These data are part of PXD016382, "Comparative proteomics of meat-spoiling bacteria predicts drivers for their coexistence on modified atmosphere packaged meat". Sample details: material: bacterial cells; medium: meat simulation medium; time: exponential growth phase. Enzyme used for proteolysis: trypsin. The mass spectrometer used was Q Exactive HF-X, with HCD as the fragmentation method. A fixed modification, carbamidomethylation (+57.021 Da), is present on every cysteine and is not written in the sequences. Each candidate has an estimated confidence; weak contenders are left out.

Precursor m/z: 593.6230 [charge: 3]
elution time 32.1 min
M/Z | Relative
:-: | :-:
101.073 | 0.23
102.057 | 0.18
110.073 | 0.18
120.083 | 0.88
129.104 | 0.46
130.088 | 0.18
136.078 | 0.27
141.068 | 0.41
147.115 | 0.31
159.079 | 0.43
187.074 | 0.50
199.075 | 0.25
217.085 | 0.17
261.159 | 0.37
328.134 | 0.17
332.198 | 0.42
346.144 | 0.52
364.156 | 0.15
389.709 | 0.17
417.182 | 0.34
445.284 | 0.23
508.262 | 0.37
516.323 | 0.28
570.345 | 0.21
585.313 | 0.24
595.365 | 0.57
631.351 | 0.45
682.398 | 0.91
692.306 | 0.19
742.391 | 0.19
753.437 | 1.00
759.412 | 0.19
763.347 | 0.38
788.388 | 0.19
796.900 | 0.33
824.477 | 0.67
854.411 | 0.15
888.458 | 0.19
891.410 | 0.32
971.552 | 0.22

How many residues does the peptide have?
Residue count: 16.

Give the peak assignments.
{"147.115": "y1 +K", "261.159": "y2 +N", "332.198": "y3 +A", "445.284": "y4 +L", "516.323": "y5 +A", "631.351": "y6 +D", "759.412": "y7 +Q", "888.458": "y8 +E", "796.900": "y14++", "854.411": "y15++ +D", "187.074": "b2 +AD", "692.306": "b6", "763.347": "b7 +A", "891.410": "b8 +Q", "129.104": "y1-H2O", "130.088": "y1-NH3", "742.391": "y7-NH3", "788.388": "y14-NH3++", "159.079": "a2", "101.073": "immonium Q", "102.057": "immonium E", "136.078": "immonium Y"}

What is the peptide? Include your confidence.
ADADRYAQEQDALANK - 99%
Another precursor seems to contribute: ESFAASPTHLK (2+), giving b2 217.085, b3 364.156, y5 595.365, y6 682.398, y7 753.437, y8 824.477, y9 971.552